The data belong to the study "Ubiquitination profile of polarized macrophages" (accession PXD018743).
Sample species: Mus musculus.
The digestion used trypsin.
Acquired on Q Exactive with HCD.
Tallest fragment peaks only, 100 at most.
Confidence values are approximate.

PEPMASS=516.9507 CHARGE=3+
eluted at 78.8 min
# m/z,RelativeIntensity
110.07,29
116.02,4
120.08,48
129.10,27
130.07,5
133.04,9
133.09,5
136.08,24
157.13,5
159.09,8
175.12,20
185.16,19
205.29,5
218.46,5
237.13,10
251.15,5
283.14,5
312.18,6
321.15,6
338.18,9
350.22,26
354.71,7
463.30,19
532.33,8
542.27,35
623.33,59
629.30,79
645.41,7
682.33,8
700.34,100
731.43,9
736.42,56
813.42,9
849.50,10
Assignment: VHLLC[Carbamidomethyl]LLASGFYR [almost certain, 99%]
Formula: C72H113N19O17S | Theoretical neutral mass: 1547.8283 Da | Precursor mass error: +1.3 ppm | Matched intensity: 82% | Bond coverage: 10 of 12 | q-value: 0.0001 | Organism: Mus musculus | Precursor neutral mass: 1547.830 Da
Assigned peaks:
Imm-H	110.07
Imm-F	120.08
Imm-C(cam)	133.04
Imm-Y	136.08
y1	175.12
b2	237.13
int. HL	251.15
y2-NH3	321.15
y2	338.18
b3	350.22
b4	463.30
y4	542.27
b5	623.33
y5	629.30
y6-H2O	682.33
y6	700.34
b6	736.42
y7	813.42
b7	849.50